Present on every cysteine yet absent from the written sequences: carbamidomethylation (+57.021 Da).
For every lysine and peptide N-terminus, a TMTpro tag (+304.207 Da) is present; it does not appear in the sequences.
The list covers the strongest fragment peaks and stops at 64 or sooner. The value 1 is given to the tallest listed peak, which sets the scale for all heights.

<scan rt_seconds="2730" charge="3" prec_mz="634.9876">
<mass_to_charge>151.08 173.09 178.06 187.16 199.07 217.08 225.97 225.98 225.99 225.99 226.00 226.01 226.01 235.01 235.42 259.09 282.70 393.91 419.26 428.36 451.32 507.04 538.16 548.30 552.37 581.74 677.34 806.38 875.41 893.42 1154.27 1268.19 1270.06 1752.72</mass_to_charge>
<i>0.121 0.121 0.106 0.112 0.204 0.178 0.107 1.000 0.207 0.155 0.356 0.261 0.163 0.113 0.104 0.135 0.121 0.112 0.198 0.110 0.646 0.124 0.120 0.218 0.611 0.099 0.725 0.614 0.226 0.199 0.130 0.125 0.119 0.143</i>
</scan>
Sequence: NEEESEEAETK
Confidence in the match: secure, 99%
Modified residues: only the fixed ones | Elemental formula: C66[13C]14H129N15[15N]4O33 | Calculated mass: 1901.9351 Da | Error: +3.1 ppm | Bonds covered: 7 of 10 | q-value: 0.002 | Protein: Glutamate-rich 5 (Erich5, F1M6T7) | Protein positions: 350-360 | Observed mass: 1901.941 Da
Fragment ions: 199.07 ES-H2O internal, 217.08 ES internal, 259.09 EE internal, 419.26 b1, 451.32 y1, 548.30 b2, 552.37 y2, 677.34 b3, 806.38 b4, 875.41 b5-H2O, 893.42 b5

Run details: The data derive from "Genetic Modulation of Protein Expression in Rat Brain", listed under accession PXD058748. Sample species: Rattus norvegicus. Sample conditions: material: whole brain. Digestion of the proteins employed trypsin. The spectra come from Orbitrap Fusion, and fragmentation was by HCD.